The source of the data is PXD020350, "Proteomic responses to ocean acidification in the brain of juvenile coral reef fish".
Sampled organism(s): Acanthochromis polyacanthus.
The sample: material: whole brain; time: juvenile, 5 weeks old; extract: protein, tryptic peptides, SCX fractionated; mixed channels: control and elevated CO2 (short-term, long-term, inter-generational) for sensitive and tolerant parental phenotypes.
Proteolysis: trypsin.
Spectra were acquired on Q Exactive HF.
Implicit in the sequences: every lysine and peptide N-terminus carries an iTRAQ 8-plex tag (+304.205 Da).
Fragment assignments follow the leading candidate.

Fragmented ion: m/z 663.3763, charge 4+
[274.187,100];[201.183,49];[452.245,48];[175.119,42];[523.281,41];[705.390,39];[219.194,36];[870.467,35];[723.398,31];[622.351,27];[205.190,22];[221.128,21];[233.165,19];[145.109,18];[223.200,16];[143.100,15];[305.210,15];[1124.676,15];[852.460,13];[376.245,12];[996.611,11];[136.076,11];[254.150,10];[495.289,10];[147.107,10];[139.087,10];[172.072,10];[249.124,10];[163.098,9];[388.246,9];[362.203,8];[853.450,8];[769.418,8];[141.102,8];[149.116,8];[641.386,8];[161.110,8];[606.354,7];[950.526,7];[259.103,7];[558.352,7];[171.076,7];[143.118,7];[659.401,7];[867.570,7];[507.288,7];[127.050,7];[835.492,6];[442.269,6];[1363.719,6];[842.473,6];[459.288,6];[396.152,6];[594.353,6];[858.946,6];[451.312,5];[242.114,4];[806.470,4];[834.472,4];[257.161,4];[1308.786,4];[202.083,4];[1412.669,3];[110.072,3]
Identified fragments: y1 (175.119), int(GNS) (259.103), tag ion (305.210), b1 (452.245), b2-CH4SO (459.288), a2 (495.289), b2 (523.281), b3-CH4SO (558.352), y13+++ (594.353), b3 (622.351), b4-CH4SO (659.401), b4-H2O (705.390), b4 (723.398), b5-CH4SO (806.470), y12++ (834.472), a5 (842.473), b5-H2O (852.460), y4 (867.570), b5 (870.467), y5 (996.611), y6 (1124.676), y8 (1308.786)
Peptide: M(+15.99)AVTFIGNSTAIQELFKR, confident
Molecular formula: C105[13C]14H196N30[15N]2O33S
Calculated mass: 2649.4774 Da
Precursor mass error: -0.5 ppm
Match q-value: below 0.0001
Species: Acanthochromis polyacanthus
Precursor neutral mass: 2649.476 Da
Order not fixed by the main ion series: G7-T10, A11-I12, L15-K17